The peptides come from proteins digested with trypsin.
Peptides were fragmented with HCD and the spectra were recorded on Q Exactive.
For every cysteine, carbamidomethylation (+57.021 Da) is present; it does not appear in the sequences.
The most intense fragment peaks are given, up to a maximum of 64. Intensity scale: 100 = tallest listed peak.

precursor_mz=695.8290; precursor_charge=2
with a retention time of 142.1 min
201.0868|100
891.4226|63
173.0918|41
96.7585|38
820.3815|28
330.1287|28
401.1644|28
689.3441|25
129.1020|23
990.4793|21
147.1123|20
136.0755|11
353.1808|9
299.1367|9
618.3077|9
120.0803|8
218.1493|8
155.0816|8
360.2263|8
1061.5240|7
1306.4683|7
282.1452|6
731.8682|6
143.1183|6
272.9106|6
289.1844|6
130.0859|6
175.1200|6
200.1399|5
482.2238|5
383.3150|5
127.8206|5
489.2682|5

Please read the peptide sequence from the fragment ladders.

The precursor has m/z 695.8290 and charge 2+, which gives a neutral mass of 1389.643 Da.

Here is the y series, read from the C-terminus and starting from water plus a proton (19.018):
y1 147.1123: +128.0945 = K
y2 218.1493: +71.0370 = A
y3 289.1844: +71.0351 = A
y4 360.2263: +71.0419 = A
y5 489.2682: +129.0419 = E
y6 618.3077: +129.0395 = E
y7 689.3441: +71.0364 = A
y8 820.3815: +131.0374 = M
y9 891.4226: +71.0411 = A
y10 990.4793: +99.0567 = V
y11 1061.5240: +71.0447 = A
From the final y ion to the full peptide (MH+): 329.13 = an open gap

The b series is read from the N-terminus and starts from a proton (1.007):
b2 201.0868: +200.0795 = possibly A + E
b3 330.1287: +129.0419 = E
b4 401.1644: +71.0357 = A

These singly charged ions give only part of the sequence: [200.0795]EAVAMAEEAAAK.

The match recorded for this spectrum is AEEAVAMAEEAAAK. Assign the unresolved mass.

AE accounts for the 200.0795 gap (calc. 200.080).
The whole peptide comes to 1389.645 Da, against 1389.643 measured.

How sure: confident, 99%
Fragment ions: {"b2": 201.0868, "y9": 891.4226, "a2": 173.0918, "y8": 820.3815, "b3": 330.1287, "b4": 401.1644, "y7": 689.3441, "y1-H2O": 129.1020, "y10": 990.4793, "y1": 147.1123, "y6": 618.3077, "y2": 218.1493, "y4": 360.2263, "y11": 1061.5240, "y3": 289.1844, "y1-NH3": 130.0859, "y2-H2O": 200.1399, "b5-H2O": 482.2238, "y5": 489.2682}